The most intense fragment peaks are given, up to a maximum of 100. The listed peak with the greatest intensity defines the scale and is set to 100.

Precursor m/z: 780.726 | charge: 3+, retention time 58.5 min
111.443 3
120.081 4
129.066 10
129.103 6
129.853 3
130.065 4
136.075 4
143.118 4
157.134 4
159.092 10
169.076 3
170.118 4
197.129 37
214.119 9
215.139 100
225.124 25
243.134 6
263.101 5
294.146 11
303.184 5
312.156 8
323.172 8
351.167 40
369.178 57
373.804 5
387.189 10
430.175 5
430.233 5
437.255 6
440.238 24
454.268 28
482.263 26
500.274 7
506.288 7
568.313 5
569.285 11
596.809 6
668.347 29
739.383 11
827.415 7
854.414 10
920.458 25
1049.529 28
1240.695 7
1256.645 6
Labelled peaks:
y3 +HQR 440.238
y4 +E 569.285
y5 +V 668.347
y6 +A 739.383
y7 +D 854.414
y14++ 827.415
y15++ +W 920.458
b2 +EI 243.134
b4 +SG 387.189
b5 +L 500.274
b2-H2O 225.124
b3-H2O 312.156
b4-H2O 369.178
b5-H2O 482.263
a2 215.139
int(WNE) 430.175
imm. W 159.092
Leading candidate: EISGLWNELDSLKDAVEHQR via the M+1 peak
Certainty: 0.90
Not ruled out: -
Intensity explained: 58%; Bond coverage: 9 of 19; Protein match: Kinectin (KTN1, Q86UP2); Precursor neutral mass: 2339.156 Da (M+1 peak); Stretches of unproven order: E1-I2, S3-G4, N7-K13, H18-R20

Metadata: This sample is of Homo sapiens origin. Protease for the digest: trypsin. The technique used to fragment the peptides was HCD.